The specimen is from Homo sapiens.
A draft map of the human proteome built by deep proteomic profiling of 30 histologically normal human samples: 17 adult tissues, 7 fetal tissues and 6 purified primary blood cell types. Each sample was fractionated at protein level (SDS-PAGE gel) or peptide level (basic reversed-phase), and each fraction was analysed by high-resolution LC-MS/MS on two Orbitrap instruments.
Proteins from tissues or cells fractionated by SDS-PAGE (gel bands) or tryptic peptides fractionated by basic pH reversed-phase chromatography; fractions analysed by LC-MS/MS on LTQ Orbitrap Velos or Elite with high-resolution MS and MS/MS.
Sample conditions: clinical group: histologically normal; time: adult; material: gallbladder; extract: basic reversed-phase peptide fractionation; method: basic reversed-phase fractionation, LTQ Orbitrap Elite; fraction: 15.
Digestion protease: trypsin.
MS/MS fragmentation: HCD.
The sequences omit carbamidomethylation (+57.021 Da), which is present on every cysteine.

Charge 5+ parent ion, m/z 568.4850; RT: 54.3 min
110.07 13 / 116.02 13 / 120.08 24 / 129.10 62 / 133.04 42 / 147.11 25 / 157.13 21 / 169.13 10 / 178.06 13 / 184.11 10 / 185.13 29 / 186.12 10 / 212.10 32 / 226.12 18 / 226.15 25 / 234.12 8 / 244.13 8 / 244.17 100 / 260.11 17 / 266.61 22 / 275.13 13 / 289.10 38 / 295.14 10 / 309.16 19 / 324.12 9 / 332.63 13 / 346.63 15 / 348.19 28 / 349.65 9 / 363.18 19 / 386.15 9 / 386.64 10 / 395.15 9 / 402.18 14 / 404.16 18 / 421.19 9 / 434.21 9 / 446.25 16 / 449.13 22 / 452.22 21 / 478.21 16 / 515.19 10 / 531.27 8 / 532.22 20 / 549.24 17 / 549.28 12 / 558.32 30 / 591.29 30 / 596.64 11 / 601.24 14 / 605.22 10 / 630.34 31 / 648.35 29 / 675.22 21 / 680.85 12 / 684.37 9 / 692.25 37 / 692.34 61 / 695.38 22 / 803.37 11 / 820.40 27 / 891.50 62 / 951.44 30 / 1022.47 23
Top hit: DKCQCPPNFTGKLCQIPVHGASVPK [90%]
Formula: C122H196N36O36S3
Calculated monoisotopic mass: 2837.3775 Da
Error: +3.9 ppm
Explained intensity: 52%
Protein: Latent-transforming growth factor beta-binding protein 1 (LTBP1, Q14766)
Protein positions: 417-441
Assignments:
110.07 13 H immonium / 116.02 13 n/a / 120.08 24 F immonium / 129.10 62 y1-H2O / 133.04 42 C(cam) immonium / 147.11 25 y1 / 157.13 21 n/a / 169.13 10 n/a / 178.06 13 n/a / 184.11 10 n/a / 185.13 29 n/a / 186.12 10 n/a / 212.10 32 n/a / 226.12 18 b2-H2O / 226.15 25 y2-H2O / 234.12 8 n/a / 244.13 8 b2 / 244.17 100 y2 / 260.11 17 n/a / 266.61 22 b4^2 / 275.13 13 n/a / 289.10 38 n/a / 295.14 10 n/a / 309.16 19 internal PPN / 324.12 9 n/a / 332.63 13 n/a / 346.63 15 b5^2 / 348.19 28 y7^2 / 349.65 9 n/a / 363.18 19 n/a / 386.15 9 b3-H2O / 386.64 10 b6-NH3^2 / 395.15 9 b6^2 / 402.18 14 internal LCQ / 404.16 18 b3 / 421.19 9 n/a / 434.21 9 n/a / 446.25 16 y9^2 / 449.13 22 internal CQC / 452.22 21 n/a / 478.21 16 n/a / 515.19 10 b4-NH3 / 531.27 8 n/a / 532.22 20 b4 / 549.24 17 n/a / 549.28 12 internal PVHGAS / 558.32 30 y6 / 591.29 30 n/a / 596.64 11 n/a / 601.24 14 n/a / 605.22 10 n/a / 630.34 31 n/a / 648.35 29 n/a / 675.22 21 b5-NH3 / 680.85 12 n/a / 684.37 9 n/a / 692.25 37 b5 / 692.34 61 n/a / 695.38 22 y7 / 803.37 11 n/a / 820.40 27 n/a / 891.50 62 y9 / 951.44 30 n/a / 1022.47 23 n/a